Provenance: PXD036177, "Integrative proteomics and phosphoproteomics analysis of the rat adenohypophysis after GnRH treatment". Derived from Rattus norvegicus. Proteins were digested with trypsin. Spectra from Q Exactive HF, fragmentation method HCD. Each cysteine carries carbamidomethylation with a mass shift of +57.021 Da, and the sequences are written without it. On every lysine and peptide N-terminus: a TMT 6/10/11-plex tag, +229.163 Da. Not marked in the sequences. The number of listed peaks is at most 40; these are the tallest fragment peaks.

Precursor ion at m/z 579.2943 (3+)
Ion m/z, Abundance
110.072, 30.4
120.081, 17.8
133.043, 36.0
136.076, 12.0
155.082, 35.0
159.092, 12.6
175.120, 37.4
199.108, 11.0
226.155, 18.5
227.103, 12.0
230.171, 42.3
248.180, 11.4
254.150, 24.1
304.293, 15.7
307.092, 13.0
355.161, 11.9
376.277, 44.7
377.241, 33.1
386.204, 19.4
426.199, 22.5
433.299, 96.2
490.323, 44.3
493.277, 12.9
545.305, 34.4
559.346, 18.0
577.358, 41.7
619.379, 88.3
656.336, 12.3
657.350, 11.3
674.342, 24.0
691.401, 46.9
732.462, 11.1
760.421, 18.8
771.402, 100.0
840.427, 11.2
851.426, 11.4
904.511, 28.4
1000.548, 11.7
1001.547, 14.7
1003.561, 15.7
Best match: FLSNCNPEQLER
How sure: 99%
Competing matches: none
Modified residues: only the fixed ones
Elemental formula: C71[13C]4H119N20[15N]O24S
Monoisotopic mass: 1734.8562 Da
Precursor mass error: +2.8 ppm
Share of listed intensity explained: 48%
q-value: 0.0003
From protein: Small ribosomal subunit protein mS29 (Dap3, A6J6B2)
Residues: 380-391
Organism: Rattus norvegicus
Observed mass: 1734.861 Da
Stretches of unproven order: Q9-E11
Peak assignments: y6 771.402, b4 691.401, b2 490.323, intact tag 230.171, b3 577.358, y1 175.120, imm(C(cam)) 133.043, y4 545.305, b1 377.241, y5 674.342, y6^2 386.204, b3-H2O 559.346, imm(F) 120.081, y5-H2O 656.336, int(PEQ) 355.161, b5 851.426